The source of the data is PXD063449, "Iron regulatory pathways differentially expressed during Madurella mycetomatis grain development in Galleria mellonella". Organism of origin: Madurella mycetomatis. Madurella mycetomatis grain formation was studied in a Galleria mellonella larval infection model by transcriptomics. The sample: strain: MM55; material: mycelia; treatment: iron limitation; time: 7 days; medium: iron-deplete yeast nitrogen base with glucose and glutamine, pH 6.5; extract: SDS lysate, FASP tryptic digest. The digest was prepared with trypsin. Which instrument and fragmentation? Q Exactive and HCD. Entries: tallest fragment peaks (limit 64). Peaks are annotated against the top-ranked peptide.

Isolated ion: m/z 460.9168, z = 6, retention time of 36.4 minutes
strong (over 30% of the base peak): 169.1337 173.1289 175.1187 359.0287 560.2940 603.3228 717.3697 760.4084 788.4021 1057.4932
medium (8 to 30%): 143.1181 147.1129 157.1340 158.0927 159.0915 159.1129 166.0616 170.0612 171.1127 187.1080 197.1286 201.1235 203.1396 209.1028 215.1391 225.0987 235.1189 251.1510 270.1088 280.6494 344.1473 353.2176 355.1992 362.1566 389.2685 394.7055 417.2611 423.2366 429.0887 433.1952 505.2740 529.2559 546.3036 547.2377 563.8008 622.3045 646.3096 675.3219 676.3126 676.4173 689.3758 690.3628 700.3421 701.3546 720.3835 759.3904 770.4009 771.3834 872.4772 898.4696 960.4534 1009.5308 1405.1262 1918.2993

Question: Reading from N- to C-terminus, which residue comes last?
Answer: Arginine, i.e. R.

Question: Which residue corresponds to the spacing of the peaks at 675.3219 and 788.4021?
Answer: Delta = 113.0802; match: leucine or isoleucine (L/I) (residue mass 113.0841).

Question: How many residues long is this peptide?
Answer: A total of 25 residues.

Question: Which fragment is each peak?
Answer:
  175.1187 y_1 +R
  423.2366 y_3 +FT
  560.2940 y_4 +H
  280.6494 y_4^2+
  675.3219 y_5 +D
  788.4021 y_6 +I
  394.7055 y_6^2+
  960.4534 y_8 +GD
  1057.4932 y_9 +P
  529.2559 y_9^2+
  225.0987 b_2 +SH
  362.1566 b_3 +H
  433.1952 b_4 +A
  547.2377 b_5 +N
  646.3096 b_6 +V
  759.3904 b_7 +L
  872.4772 b_8 +I
  1009.5308 b_9 +H
  505.2740 b_9^2+
  603.3228 b_11^2+ +PV
  158.0927 y_1-NH3
  770.4009 y_6-H2O
  771.3834 y_6-NH3
  344.1473 b_3-H2O
  270.1088 PGD internal
  353.2176 PVVG internal

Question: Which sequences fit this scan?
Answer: {"SHHANVLIHPVVGLTKPGDIDHFTR": "99%"}

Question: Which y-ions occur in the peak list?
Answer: y1, y3, y4, y5, y6, y8 and y9.

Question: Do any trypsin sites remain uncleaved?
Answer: It has none.